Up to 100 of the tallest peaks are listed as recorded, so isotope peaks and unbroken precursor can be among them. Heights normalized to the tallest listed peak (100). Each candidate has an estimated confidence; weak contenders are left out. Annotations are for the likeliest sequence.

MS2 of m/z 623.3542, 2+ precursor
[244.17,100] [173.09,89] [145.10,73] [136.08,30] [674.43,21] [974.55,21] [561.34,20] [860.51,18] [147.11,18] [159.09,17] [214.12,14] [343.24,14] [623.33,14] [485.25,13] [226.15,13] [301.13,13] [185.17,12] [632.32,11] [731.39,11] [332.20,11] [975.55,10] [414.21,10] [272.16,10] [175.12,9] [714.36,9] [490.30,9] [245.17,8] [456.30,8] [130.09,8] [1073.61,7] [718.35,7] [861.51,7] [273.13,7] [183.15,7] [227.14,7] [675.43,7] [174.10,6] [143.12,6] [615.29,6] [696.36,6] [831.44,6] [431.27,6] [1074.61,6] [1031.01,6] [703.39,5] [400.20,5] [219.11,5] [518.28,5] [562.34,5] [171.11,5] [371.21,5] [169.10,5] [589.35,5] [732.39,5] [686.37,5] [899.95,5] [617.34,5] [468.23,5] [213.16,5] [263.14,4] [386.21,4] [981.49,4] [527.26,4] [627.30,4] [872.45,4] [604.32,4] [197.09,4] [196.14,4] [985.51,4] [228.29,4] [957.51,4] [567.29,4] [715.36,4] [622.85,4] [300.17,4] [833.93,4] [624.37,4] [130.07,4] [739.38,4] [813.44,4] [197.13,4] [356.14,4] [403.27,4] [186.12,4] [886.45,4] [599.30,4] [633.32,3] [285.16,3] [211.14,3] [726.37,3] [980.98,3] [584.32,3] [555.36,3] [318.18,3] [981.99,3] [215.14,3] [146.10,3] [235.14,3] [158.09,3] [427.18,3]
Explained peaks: 147.11 [y1]; 244.17 [y2]; 343.24 [y3]; 490.30 [y4]; 561.34 [y5]; 674.43 [y6]; 860.51 [y7]; 974.55 [y8]; 1073.61 [y9]; 173.09 [b2]; 272.16 [b3]; 386.21 [b4]; 130.09 [y1-NH3]; 226.15 [y2-H2O]; 227.14 [y2-NH3]; 957.51 [y8-NH3]; 739.38 [b7-NH3]; 886.45 [b8-NH3]; 985.51 [b9-NH3]; 145.10 [a2]; 143.12 [internal AV-CO]; 171.11 [internal AV]; 186.12 [internal VN-CO]; 197.13 [internal VP]; 214.12 [internal VN]; 219.11 [internal AF]; 273.13 [internal NW-CO]; 285.16 [internal AVN]; 300.17 [internal WL]; 301.13 [internal NW]; 318.18 [internal AFV]; 332.20 [internal LAF]; 371.21 [internal WLA]; 400.20 [internal VNW]; 414.21 [internal NWL]; 485.25 [internal NWLA]; 518.28 [internal WLAF]; 159.09 [W immonium]; 146.10 [a2 13C]; 174.10 [b2 13C]; 245.17 [y2 13C]; 562.34 [y5 13C]; 675.43 [y6 13C]; 861.51 [y7 13C]; 975.55 [y8 13C]; 1074.61 [y9 13C]
Best hit: TAVNWLAFVPK 99%
Chemical formula: C61H92N14O14
Monoisotopic mass: 1244.6917 Da
Matched intensity: 68%
Bond coverage: 9 of 10
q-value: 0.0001
Observed mass: 1244.694 Da
Apparently also in the isolation window: TRYPAELLEQLVPAIR (3+), giving 175.12 [y1]; 456.30 [y4]; 555.36 [y5]; 718.35 [b6]; 831.44 [b7]

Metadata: Sample from Bombyx mori. The proteins underwent trypsin digestion. Instrument used: Orbitrap Exploris 480. Fragmentation used: HCD.